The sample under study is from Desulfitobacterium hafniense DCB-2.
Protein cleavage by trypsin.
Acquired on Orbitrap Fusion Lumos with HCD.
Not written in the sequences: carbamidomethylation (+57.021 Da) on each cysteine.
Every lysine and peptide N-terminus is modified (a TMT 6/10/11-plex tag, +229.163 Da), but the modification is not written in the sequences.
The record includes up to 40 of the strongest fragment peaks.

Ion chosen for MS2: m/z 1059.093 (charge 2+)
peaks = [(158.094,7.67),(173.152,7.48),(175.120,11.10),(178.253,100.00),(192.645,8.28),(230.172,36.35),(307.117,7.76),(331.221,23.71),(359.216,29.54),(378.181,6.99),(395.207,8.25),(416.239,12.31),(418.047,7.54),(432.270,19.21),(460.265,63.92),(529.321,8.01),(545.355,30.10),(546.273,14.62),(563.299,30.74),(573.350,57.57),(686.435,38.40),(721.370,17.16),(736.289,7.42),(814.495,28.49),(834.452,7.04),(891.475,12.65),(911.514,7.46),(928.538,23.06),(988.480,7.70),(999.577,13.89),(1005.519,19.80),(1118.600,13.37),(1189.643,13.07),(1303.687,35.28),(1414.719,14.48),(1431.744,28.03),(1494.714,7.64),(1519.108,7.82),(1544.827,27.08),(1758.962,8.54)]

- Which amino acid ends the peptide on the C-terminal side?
  Residue: arginine (R).

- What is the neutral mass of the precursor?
  From (m/z − 1.00728) × 2 we get 2116.171 Da.

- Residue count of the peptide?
  18 residues.

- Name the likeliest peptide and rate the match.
  ETIIQNALNGIGTPAYGR
Posterior probability: 99%

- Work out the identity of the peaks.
  y1 at 175.120, y3 at 395.207, y5 at 563.299, y7 at 721.370, y8 at 834.452, y9 at 891.475, y10 at 1005.519, y11 at 1118.600, y12 at 1189.643, y13 at 1303.687, y14 at 1431.744, y15 at 1544.827, y17 at 1758.962, b1 at 359.216, b2 at 460.265, b3 at 573.350, b4 at 686.435, b5 at 814.495, b6 at 928.538, b7 at 999.577, y1-17 at 158.094, y3-17 at 378.181, y5-17 at 546.273, y14-17 at 1414.719, b6-17 at 911.514, a1 at 331.221, a2 at 432.270, a3 at 545.355, intact tag at 230.172

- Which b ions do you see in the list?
  b1, b2, b3, b4, b5, b6 and b7.